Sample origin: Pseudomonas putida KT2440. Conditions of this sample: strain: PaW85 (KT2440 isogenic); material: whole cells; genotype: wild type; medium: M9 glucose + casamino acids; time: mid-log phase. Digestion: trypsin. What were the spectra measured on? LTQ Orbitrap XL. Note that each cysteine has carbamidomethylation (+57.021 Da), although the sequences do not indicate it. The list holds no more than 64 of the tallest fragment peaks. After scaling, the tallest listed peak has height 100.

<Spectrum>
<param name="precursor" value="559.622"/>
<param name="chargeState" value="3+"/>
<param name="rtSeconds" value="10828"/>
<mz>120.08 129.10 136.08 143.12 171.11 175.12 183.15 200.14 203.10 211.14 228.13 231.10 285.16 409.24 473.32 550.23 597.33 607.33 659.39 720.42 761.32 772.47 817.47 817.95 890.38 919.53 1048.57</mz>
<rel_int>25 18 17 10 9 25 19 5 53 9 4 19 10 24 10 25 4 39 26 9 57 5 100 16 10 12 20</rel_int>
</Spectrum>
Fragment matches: 817.47 (y(6)); 761.32 (b(8)); 607.33 (y(4)); 120.08 (immonium F); 175.12 (y(1)); 550.23 (b(5)); 409.24 (y(6)^2); 183.15 (internal PL-CO); 211.14 (internal PL); 720.42 (y(5))
Hits:
- HAEPDPGGVPLWFVR (probable, 90%)
Chemical formula: C79H113N21O20
Calculated mass: 1675.8471 Da
Explained intensity: 57%
Backbone bonds with an ion: 6 of 14
From protein: GGDEF domain protein (PP_0165, Q88RG5)
Protein positions: 94-108
Order taken from the database: H1-D5, P6-G8, W12-V14
Likely also present: TEGLNIEFLADGIKR (3+, m/z 559.30): 231.10 (b(2)); 473.32 (y(4)); 659.39 (y(6)); 772.47 (y(7)); 919.53 (y(8)); 1048.57 (y(9))